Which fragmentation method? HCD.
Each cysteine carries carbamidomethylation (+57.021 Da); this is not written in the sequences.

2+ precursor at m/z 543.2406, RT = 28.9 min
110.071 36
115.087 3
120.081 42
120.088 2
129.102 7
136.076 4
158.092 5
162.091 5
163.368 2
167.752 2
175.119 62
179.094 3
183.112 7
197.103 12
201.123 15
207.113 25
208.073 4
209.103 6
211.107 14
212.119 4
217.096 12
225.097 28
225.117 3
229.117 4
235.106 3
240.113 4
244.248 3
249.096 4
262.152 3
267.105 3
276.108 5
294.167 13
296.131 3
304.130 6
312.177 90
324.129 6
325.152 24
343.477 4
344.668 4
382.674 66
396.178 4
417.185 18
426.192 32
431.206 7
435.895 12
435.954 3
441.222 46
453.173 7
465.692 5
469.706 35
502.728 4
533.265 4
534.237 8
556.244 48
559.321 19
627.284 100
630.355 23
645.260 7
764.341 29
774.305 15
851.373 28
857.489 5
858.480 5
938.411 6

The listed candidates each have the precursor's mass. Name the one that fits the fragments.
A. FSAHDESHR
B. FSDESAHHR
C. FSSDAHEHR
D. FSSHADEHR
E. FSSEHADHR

Answer: D
Matched b and y ions by option: 8 for A, 8 for B, 12 for C, 14 for D and 10 for E.

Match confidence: 0.99
Fragment annotation: 627.284 (y5+); 312.177 (y2+); 382.674 (y6++); 175.119 (y1+); 556.244 (y4+); 441.222 (y3+); 120.081 (Imm-F); 110.071 (Imm-H); 469.706 (y8++); 426.192 (y7++); 764.341 (y6+); 225.097 (int. SH); 851.373 (y7+); 207.113 (a2+); 417.185 (y7-H2O++); 774.305 (b7+); 294.167 (y2-H2O+); 197.103 (int. SH-CO); 217.096 (b2-H2O+); 534.237 (precursor-H2O++); 645.260 (b6+); 453.173 (int. HADE); 938.411 (y8+); 324.129 (int. HAD); 304.130 (b3-H2O+); 209.103 (int. HA); 158.092 (y1-NH3+); 235.106 (b2+)